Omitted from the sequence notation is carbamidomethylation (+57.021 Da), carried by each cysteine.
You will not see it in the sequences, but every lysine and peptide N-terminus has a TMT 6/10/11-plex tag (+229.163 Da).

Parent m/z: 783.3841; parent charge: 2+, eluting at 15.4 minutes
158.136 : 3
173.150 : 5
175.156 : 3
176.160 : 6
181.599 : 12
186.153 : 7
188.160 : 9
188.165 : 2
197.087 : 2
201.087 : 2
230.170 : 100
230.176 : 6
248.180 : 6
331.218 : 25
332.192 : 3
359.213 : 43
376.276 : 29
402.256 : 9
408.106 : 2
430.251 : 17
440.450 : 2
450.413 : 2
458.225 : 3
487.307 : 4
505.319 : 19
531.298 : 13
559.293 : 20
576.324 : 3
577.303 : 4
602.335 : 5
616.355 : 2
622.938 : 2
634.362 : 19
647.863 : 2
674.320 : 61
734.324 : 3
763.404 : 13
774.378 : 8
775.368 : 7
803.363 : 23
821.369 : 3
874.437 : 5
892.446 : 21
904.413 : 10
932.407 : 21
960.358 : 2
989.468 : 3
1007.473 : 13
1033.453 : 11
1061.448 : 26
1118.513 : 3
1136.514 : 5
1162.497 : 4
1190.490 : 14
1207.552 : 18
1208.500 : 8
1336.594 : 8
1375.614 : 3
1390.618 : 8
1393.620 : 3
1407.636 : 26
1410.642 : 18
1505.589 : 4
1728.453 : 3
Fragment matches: cleaved tag = 230.170, b4 = 674.320, b1 = 359.213, y1 = 376.276, b7 = 1061.448, a1 = 331.218, b5 = 803.363, b6 = 932.407, y5 = 892.446, b3 = 559.293, y2 = 505.319, y3 = 634.362, y8 = 1207.552, b2 = 430.251, b8 = 1190.490, y4 = 763.404, y6 = 1007.473, a3 = 531.298, a7 = 1033.453, a6 = 904.413, a2 = 402.256, precursor-H2O++ = 774.378, a5 = 775.368, y5-H2O = 874.437, y7 = 1136.514, a8 = 1162.497, y2-H2O = 487.307, y7-H2O = 1118.513, y6-H2O = 989.468, y3-H2O = 616.355, AE internal = 201.087
Sequences that fit:
1) EAEDEEEEK (almost certain)
Modifications: only the fixed ones
Theoretical neutral mass: 1564.7510 Da
Bond coverage: 8 of 8
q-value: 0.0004
From protein: Translational activator of cytochrome c oxidase 1 (Taco1, B2RYT9)
Protein positions: 217-225
Order not shown by the fragments: none

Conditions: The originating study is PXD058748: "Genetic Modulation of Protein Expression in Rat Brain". The biological material was derived from Rattus norvegicus. Experimental condition: material: whole brain. Peptides were produced with trypsin as the protease. Instrument = Orbitrap Fusion; fragmentation = HCD.